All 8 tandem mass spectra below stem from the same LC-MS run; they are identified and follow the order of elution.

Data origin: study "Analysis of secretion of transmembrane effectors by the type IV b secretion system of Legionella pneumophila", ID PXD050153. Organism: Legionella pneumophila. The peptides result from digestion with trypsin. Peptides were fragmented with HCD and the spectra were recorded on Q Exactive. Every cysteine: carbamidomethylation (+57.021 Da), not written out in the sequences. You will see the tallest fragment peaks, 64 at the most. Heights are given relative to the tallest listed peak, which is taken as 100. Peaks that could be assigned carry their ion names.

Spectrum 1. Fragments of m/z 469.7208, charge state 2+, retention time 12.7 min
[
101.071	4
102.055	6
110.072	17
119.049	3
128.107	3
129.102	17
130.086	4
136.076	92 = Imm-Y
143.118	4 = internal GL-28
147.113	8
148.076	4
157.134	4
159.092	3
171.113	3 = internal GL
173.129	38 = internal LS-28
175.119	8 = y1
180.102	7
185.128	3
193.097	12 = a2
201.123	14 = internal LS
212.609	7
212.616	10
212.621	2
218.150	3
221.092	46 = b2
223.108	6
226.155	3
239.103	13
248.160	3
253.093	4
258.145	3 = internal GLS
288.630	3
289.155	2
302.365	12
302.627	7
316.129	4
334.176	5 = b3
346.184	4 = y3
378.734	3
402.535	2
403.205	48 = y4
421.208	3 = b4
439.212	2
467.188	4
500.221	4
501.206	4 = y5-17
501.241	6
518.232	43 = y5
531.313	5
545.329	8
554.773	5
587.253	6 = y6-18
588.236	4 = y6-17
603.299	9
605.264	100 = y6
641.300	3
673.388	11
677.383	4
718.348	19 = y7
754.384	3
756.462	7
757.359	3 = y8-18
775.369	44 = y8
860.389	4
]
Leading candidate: YGLSN[Deamidated]GGNR
ID confidence: 99%

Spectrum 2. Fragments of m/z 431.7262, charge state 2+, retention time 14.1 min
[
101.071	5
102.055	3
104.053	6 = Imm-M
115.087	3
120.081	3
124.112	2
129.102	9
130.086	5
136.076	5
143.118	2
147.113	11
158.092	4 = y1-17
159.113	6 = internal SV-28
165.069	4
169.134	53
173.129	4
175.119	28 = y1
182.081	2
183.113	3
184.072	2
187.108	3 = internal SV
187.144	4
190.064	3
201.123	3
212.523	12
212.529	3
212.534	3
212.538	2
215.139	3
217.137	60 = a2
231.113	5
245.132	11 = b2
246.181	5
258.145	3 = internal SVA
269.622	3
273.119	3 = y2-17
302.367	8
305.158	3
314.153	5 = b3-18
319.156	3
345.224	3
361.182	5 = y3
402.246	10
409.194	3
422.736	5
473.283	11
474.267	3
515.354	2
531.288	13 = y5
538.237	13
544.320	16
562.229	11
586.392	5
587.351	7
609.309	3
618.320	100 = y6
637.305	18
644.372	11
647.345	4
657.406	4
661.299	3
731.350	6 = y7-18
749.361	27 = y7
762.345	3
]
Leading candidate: IMSVAADR
ID confidence: 99%

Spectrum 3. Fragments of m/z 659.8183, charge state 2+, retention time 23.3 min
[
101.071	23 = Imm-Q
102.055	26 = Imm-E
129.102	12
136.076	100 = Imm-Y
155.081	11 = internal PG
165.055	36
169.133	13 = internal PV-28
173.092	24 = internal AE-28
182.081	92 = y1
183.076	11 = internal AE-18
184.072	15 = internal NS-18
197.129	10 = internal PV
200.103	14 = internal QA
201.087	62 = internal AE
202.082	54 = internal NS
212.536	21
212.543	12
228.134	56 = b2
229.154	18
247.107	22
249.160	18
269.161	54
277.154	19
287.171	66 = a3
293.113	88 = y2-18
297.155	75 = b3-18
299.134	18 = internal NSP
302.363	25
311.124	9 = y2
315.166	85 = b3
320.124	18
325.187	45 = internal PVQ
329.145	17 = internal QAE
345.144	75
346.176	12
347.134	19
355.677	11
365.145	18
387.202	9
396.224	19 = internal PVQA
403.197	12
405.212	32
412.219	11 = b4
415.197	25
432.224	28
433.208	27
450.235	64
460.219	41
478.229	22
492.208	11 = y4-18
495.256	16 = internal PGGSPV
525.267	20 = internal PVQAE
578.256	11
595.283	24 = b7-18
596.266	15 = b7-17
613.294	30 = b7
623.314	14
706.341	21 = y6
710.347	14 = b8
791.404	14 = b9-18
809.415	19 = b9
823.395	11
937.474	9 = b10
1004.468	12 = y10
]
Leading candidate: INSPGGSPVQAEY
ID confidence: 99%

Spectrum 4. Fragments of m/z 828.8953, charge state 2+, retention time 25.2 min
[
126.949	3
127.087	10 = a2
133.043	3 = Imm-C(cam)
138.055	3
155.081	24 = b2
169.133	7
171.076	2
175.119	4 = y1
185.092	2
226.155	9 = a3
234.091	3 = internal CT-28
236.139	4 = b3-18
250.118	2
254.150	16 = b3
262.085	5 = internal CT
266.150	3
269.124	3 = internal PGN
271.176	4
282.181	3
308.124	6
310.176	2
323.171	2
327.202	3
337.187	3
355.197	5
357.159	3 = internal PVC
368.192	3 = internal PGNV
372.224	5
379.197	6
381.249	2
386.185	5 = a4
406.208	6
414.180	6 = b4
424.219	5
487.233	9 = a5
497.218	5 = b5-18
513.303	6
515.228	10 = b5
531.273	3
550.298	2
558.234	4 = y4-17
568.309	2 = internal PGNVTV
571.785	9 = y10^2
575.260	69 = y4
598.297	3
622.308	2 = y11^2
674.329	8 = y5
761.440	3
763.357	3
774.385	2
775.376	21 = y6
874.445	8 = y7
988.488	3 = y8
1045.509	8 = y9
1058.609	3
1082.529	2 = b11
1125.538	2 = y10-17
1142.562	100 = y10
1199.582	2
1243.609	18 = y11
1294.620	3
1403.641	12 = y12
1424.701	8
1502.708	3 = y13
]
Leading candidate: GPVCTPGNVTVPCE[Methyl]R
ID confidence: 90%

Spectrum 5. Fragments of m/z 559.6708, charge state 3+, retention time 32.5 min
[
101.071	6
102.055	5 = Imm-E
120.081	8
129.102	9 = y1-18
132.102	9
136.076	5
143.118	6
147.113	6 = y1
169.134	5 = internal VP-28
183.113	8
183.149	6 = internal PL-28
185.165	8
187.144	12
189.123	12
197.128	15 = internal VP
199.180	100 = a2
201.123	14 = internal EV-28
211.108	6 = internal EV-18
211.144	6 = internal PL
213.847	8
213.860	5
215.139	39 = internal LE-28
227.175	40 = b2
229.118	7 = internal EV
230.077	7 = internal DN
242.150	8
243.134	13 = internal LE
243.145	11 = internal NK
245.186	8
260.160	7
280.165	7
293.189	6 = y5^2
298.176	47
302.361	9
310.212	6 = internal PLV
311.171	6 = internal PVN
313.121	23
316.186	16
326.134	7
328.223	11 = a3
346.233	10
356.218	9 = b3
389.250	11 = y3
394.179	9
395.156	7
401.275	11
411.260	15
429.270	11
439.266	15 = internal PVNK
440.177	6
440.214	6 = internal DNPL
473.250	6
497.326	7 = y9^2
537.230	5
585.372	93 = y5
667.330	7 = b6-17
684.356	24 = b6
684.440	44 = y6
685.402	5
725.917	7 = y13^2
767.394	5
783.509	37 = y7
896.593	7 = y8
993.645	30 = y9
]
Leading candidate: LLEVDNPLVVPVNKK
ID confidence: 99%

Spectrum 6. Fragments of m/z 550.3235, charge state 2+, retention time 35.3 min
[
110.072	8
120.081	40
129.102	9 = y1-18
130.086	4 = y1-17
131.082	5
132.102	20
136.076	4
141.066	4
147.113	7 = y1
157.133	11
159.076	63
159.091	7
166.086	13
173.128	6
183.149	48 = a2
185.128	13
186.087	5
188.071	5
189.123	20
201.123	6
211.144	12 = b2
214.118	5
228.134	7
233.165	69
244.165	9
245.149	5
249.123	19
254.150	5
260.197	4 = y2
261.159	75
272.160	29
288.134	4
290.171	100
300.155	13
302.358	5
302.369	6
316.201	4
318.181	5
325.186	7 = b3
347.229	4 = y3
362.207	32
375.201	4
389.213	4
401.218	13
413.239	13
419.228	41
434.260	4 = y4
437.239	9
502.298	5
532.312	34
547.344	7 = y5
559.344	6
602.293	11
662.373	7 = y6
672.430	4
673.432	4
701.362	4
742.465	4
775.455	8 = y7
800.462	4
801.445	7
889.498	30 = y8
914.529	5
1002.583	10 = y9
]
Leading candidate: PINLDLSSLK
ID confidence: 99%

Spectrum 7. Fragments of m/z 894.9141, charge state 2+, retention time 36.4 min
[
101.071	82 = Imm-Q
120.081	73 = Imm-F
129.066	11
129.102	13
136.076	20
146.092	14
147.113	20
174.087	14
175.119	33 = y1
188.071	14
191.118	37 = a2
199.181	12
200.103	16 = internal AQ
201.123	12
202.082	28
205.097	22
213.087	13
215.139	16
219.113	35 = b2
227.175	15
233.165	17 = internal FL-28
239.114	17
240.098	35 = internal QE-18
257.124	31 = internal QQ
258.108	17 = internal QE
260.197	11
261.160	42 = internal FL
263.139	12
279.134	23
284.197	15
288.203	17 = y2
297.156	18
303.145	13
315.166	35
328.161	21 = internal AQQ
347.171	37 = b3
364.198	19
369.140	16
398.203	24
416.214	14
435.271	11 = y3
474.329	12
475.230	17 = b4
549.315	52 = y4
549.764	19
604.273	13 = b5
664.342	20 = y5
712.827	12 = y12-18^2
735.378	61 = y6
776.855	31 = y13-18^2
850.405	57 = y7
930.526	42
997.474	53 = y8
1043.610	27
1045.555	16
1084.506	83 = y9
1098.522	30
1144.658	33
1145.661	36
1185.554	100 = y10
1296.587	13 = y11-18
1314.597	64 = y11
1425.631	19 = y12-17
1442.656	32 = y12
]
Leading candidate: FAQQETSFDADNFLR
ID confidence: 99%

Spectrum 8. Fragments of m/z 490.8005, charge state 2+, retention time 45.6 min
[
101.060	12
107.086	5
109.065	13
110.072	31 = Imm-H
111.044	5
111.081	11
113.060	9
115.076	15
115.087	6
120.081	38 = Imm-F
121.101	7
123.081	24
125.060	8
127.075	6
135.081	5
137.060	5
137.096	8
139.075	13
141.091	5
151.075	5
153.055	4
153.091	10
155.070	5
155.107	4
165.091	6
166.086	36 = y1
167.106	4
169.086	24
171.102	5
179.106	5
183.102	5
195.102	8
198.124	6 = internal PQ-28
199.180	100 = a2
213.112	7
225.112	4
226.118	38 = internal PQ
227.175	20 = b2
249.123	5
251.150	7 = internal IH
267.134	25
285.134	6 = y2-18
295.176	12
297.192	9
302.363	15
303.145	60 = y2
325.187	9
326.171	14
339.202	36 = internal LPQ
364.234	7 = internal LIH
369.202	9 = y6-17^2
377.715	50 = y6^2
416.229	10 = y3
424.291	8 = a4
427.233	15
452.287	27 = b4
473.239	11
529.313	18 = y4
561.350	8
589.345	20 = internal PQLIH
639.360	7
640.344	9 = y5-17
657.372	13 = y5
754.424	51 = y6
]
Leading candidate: LLPQLIHF
ID confidence: 99%